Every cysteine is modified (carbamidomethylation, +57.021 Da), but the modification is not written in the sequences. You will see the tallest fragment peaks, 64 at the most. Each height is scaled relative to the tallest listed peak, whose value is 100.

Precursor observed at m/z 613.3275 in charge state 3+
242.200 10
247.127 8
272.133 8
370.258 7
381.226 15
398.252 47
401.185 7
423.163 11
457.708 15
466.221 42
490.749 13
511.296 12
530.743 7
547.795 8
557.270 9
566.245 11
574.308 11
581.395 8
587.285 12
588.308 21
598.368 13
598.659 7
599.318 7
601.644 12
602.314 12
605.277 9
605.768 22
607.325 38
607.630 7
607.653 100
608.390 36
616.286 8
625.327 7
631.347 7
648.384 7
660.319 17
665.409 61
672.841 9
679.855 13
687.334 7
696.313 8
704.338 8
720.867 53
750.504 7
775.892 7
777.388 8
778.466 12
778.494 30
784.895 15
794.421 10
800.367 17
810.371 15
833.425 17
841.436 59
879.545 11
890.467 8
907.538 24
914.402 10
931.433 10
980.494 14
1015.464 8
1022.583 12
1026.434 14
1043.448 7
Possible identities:
1. RLQPIGLENNEENRR: firm
Error: +2.8 ppm; Share of listed intensity explained: 63%; Cleavages seen: 9 of 14; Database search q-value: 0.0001
Matched peaks:
242.200 10 a2
247.127 8 unknown
272.133 8 unknown
370.258 7 a3
381.226 15 b3-NH3
398.252 47 b3
401.185 7 unknown
423.163 11 unknown
457.708 15 y7-NH3 2+
466.221 42 y7 2+
490.749 13 unknown
511.296 12 b9 2+
530.743 7 y8 2+
547.795 8 unknown
557.270 9 unknown
566.245 11 unknown
574.308 11 y4
581.395 8 unknown
587.285 12 y9 2+
588.308 21 unknown
598.368 13 unknown
598.659 7 unknown
599.318 7 unknown
601.644 12 unknown
602.314 12 unknown
605.277 9 unknown
605.768 22 unknown
607.325 38 parent-H2O 3+
607.630 7 unknown
607.653 100 parent-NH3 3+
608.390 36 b5
616.286 8 unknown
625.327 7 unknown
631.347 7 unknown
648.384 7 b6-NH3
660.319 17 unknown
665.409 61 b6
672.841 9 unknown
679.855 13 unknown
687.334 7 unknown
696.313 8 unknown
704.338 8 unknown
720.867 53 y12 2+
750.504 7 a7
775.892 7 y13-H2O 2+
777.388 8 unknown
778.466 12 unknown
778.494 30 b7
784.895 15 y13 2+
794.421 10 unknown
800.367 17 y6-NH3
810.371 15 unknown
833.425 17 unknown
841.436 59 y14 2+
879.545 11 a8
890.467 8 unknown
907.538 24 b8
914.402 10 y7-NH3
931.433 10 y7
980.494 14 unknown
1015.464 8 unknown
1022.583 12 unknown
1026.434 14 unknown
1043.448 7 y8-NH3

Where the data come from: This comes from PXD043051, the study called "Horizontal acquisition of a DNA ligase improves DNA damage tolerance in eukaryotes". organism=Adineta vaga. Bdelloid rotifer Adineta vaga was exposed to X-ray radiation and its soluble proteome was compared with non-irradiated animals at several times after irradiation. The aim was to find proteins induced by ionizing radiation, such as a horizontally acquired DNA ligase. Recorded for this sample: material: whole animal soluble protein extract. Protein digestion was performed with trypsin. Acquisition instrument: timsTOF Pro.